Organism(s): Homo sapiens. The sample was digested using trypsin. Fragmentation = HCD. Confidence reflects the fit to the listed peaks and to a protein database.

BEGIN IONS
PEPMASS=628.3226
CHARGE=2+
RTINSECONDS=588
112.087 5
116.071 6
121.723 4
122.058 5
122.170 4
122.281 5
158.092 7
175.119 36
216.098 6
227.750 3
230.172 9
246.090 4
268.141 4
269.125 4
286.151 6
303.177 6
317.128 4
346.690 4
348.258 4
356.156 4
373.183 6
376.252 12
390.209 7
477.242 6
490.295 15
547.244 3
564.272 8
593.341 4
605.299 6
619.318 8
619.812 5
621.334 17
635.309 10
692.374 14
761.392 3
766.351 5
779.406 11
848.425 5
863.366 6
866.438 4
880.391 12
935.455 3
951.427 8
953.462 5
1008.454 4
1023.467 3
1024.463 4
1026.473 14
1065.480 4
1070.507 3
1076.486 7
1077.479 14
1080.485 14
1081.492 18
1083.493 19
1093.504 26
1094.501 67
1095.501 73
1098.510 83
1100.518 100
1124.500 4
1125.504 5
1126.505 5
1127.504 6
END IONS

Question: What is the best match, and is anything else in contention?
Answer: [+304.2071]-ANMASSSQR
Confidence: near certain
Could also be: none close

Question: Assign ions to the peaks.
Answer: 175.12 y1; 303.18 y2; 390.21 y3; 477.24 y4; 564.27 y5; 635.31 y6; 766.35 y7; 880.39 y8; 376.25 b1; 490.30 b2; 621.33 b3; 692.37 b4; 779.41 b5; 866.44 b6; 953.46 b7; 158.09 y1-NH3; 286.15 y2-NH3; 373.18 y3-NH3; 547.24 y5-NH3; 863.37 y8-NH3; 761.39 b5-H2O; 848.43 b6-H2O; 935.46 b7-H2O; 348.26 a1; 593.34 a3; 619.32 precursor-H2O(2+); 619.81 precursor-NH3(2+); 317.13 internal NMA; 112.09 Imm-R-NH3

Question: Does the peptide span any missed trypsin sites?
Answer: No missed cleavages.

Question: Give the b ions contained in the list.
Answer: b1, b2, b3, b4, b5, b6 and b7.

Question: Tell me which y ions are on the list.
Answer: y1, y2, y3, y4, y5, y6, y7 and y8.